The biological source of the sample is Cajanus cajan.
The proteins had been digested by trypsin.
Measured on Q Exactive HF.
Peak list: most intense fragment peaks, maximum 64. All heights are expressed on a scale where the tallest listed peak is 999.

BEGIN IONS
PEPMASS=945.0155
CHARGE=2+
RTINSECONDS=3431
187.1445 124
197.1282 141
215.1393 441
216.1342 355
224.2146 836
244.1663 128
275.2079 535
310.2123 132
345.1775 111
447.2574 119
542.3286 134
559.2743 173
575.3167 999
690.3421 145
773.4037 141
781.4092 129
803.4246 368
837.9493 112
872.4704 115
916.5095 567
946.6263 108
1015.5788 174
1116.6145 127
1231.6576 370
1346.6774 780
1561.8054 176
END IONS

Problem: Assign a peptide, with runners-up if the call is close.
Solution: ITISKDDTVILDGAGDKK
Estimated confidence: 0.99

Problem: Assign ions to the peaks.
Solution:
m/z 187.1445: a2
m/z 197.1282: b2-18
m/z 215.1393: b2
m/z 216.1342: int. SK
m/z 275.2079: y2
m/z 310.2123: b3-18
m/z 447.2574: y4
m/z 575.3167: y6
m/z 690.3421: y7
m/z 773.4037: b7
m/z 781.4092: y15(2+)
m/z 803.4246: y8
m/z 837.9493: y16(2+)
m/z 916.5095: y9
m/z 1015.5788: y10
m/z 1231.6576: y12
m/z 1346.6774: y13
m/z 1561.8054: y15

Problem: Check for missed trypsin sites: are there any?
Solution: 2, on the C-terminal side of K5 and K17.